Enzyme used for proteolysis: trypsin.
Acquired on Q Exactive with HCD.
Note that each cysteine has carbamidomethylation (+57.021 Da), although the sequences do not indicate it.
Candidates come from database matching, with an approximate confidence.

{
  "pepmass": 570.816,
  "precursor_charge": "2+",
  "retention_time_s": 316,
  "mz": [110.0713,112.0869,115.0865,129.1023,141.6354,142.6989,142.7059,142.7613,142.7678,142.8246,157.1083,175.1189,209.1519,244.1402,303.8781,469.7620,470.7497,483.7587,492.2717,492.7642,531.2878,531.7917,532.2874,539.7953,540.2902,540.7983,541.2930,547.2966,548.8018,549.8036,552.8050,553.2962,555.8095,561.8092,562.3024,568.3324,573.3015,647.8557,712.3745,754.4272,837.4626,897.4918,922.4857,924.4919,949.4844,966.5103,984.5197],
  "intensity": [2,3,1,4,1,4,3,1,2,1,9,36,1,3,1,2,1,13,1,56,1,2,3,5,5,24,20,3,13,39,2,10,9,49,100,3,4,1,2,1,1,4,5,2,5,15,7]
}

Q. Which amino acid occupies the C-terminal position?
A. It is arginine (R).

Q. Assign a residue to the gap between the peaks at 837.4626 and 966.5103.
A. gap=129.0477; residue=glutamate (E); residue mass=129.0426

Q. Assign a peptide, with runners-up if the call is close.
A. RSPARPATER
Probability: 0.99

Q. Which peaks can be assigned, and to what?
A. y1 +R (175.1189), y5 (573.3015), y8 +PAR (897.4918), y9 +S (984.5197), y9++ (492.7642), b2 +RS (244.1402), b5 +PAR (568.3324), b8 +PAT (837.4626), b9 +E (966.5103), b9++ (483.7587), y1-H2O (157.1083), y6-NH3 (712.3745), b9-NH3 (949.4844), p-H2O++ (561.8092), p-NH3++ (562.3024), immonium R-NH3 (112.0869)

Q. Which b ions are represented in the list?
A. b2, b5, b8 and b9.

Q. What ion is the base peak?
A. mz=562.3024; ion=p-NH3++; description=the whole peptide after loss of ammonia